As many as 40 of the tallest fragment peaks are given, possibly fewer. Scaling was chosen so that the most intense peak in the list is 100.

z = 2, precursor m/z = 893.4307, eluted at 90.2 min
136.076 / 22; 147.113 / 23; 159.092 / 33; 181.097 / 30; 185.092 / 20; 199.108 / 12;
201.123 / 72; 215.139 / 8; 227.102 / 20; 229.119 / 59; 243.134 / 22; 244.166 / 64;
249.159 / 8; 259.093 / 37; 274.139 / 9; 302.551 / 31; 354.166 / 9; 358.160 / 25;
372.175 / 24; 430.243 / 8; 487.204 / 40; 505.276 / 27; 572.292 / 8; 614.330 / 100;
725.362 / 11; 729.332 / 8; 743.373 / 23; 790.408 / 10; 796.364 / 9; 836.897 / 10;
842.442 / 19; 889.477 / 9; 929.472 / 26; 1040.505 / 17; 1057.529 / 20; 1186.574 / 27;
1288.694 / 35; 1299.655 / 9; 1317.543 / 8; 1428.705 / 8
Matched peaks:
mz,ion
614.33,y5
201.12,a2
244.17,y2
229.12,b2
487.20,b4
259.09,int EE
159.09,immonium W
1186.57,y10
929.47,y8
358.16,b3
372.18,int LEE
147.11,y1
743.37,y6
243.13,int LE
185.09,int PS
1057.53,y9
227.10,int EP
842.44,y7
1040.51,y9-NH3
199.11,int EP-CO
725.36,y6-H2O
354.17,int LEE-H2O
1299.66,y11
430.24,y3
729.33,b6
215.14,int LE-CO
1428.71,y12
Best hit: DLEELEQSVEPSWPK
Match probability: 0.99
Other possibilities: none close
Modifications: none
Theoretical neutral mass: 1784.8469 Da
Share of listed intensity explained: 78%
Cleavages seen: 12 of 14
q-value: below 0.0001
Species: Cajanus cajan
Observed mass: 1784.847 Da
Order taken from the database: D1-L2, P11-S12

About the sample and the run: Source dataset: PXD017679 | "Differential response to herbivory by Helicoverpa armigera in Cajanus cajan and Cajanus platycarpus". Sample origin: Cajanus cajan. Experimental condition: material: leaf. The digesting enzyme was trypsin. Run on Q Exactive HF.